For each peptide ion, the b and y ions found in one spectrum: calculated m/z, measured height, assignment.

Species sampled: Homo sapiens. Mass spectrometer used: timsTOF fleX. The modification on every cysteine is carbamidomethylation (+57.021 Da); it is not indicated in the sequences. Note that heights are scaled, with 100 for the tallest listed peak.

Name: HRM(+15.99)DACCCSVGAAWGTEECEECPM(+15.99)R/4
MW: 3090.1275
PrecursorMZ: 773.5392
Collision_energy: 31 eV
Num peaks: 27
419.207 52 y3
474.168 53 b7²⁺
499.180 84 y7²⁺
556.230 27 b4
563.702 55 y8²⁺
579.238 60 y4
597.699 34 b9²⁺
627.267 55 b5
628.223 77 y9²⁺
647.233 39 b10²⁺
678.747 70 y10²⁺
707.258 58 y11²⁺
708.280 80 y5
711.263 64 b12²⁺
746.781 78 b13²⁺
800.297 54 y12²⁺
837.323 90 y6
839.821 100 b14²⁺
868.331 64 b15²⁺
918.855 60 b16²⁺
947.328 19 b7
983.377 51 b17²⁺
997.354 36 y7
1047.898 19 b18²⁺
1126.396 53 y8
1192.434 24 b20²⁺
1255.439 11 y9

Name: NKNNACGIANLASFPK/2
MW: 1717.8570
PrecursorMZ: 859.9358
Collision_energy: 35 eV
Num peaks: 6
391.234 100 y3
549.303 82 y5
847.467 36 y8
872.404 67 b8
960.551 32 y9
1177.603 62 y11

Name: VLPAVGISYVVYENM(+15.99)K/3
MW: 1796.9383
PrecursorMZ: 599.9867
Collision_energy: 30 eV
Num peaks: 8
537.234 34 y4
700.297 78 y5
799.365 18 y6
898.434 65 y7
900.519 82 b9
999.587 100 b10
1148.529 76 y9
1318.635 72 y11

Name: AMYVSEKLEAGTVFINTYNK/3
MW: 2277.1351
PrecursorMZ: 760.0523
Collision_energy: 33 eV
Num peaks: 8
366.148 38 b3
499.769 80 y8²⁺
639.310 80 y5
752.394 49 y6
899.462 100 y7
907.470 73 y16²⁺
998.531 11 y8
1156.600 48 y10

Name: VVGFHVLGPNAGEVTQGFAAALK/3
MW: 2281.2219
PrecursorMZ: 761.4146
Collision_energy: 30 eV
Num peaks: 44
331.234 27 y3
402.271 59 y4
403.234 58 b4
453.756 69 y9²⁺
453.763 84 b9²⁺
473.308 19 y5
503.290 52 y10²⁺
510.785 31 b10²⁺
540.293 25 b5
546.303 15 b11²⁺
574.814 38 b12²⁺
596.322 49 y12²⁺
620.377 46 y6
631.841 35 y13²⁺
639.336 83 b13²⁺
639.361 31 b6
677.398 87 y7
688.862 62 y14²⁺
688.870 51 b14²⁺
739.394 66 b15²⁺
752.445 17 b7
765.899 54 y16²⁺
803.423 43 b16²⁺
805.457 84 y8
809.467 60 b8
822.441 41 y17²⁺
831.934 37 b17²⁺
871.975 15 y18²⁺
905.468 41 b18²⁺
906.504 100 y9
906.520 64 b9
940.986 47 b19²⁺
1005.573 86 y10
1012.023 22 b21²⁺
1020.562 8 b10
1042.550 33 y21²⁺
1068.565 39 b22²⁺
1091.600 43 b11
1092.084 31 y22²⁺
1134.615 9 y11
1148.621 15 b12
1191.637 7 y12
1277.664 71 b13
1376.732 6 b14

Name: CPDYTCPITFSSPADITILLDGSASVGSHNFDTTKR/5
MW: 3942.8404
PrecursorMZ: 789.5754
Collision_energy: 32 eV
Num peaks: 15
536.181 20 b4
631.318 40 y11²⁺
637.229 67 b5
674.834 70 y12²⁺
710.352 67 y13²⁺
767.405 45 y6
782.379 46 y15²⁺
797.259 46 b6
839.893 66 y16²⁺
896.435 100 y17²⁺
952.977 47 y18²⁺
1007.396 46 b8
1060.043 57 y20²⁺
1116.585 64 y21²⁺
1345.175 41 y26²⁺

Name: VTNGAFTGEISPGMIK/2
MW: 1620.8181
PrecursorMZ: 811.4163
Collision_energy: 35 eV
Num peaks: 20
260.197 70 y2
315.166 57 b3
372.188 92 b4
443.225 48 b5
448.259 49 y4
545.312 57 y5
590.293 87 b6
632.344 86 y6
691.341 27 b7
745.428 64 y7
748.362 34 b8
874.470 60 y8
877.405 46 b9
931.492 33 y9
990.489 67 b10
1032.539 100 y10
1077.521 51 b11
1179.608 79 y11
1307.666 23 y13
1421.709 10 y14

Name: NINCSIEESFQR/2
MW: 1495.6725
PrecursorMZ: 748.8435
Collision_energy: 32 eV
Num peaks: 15
450.246 10 y3
502.208 100 b4
537.278 26 y4
589.240 51 b5
666.321 56 y5
702.324 61 b6
795.363 60 y6
831.367 63 b7
908.447 11 y7
960.409 80 b8
995.479 43 y8
1047.441 13 b9
1155.510 60 y9
1269.553 44 y10
1322.568 38 b11

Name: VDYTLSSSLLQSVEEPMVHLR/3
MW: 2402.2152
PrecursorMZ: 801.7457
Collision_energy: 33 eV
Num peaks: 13
376.715 54 y6²⁺
378.166 11 b3
479.214 48 b4
592.298 27 b5
679.330 33 b6
775.922 41 y13²⁺
819.438 11 y14²⁺
906.470 100 y16²⁺
963.012 46 y17²⁺
1010.509 8 y8
1013.536 57 y18²⁺
1079.562 34 b10
1095.067 28 y19²⁺

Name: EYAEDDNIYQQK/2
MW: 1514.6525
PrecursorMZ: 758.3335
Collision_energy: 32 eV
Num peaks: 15
275.171 80 y2
364.150 46 b3
403.230 32 y3
493.193 41 b4
566.293 92 y4
608.220 20 b5
679.377 21 y5
723.247 23 b6
793.420 50 y6
837.290 42 b7
908.447 100 y7
950.374 28 b8
1023.474 17 y8
1152.517 35 y9
1223.554 41 y10

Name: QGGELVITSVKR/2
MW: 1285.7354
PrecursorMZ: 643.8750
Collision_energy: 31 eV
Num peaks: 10
485.235 65 b5
489.314 100 y4
584.304 65 b6
590.362 97 y5
703.446 43 y6
802.515 48 y7
915.599 65 y8
1044.641 20 y9
1101.663 9 y10
1158.684 33 y11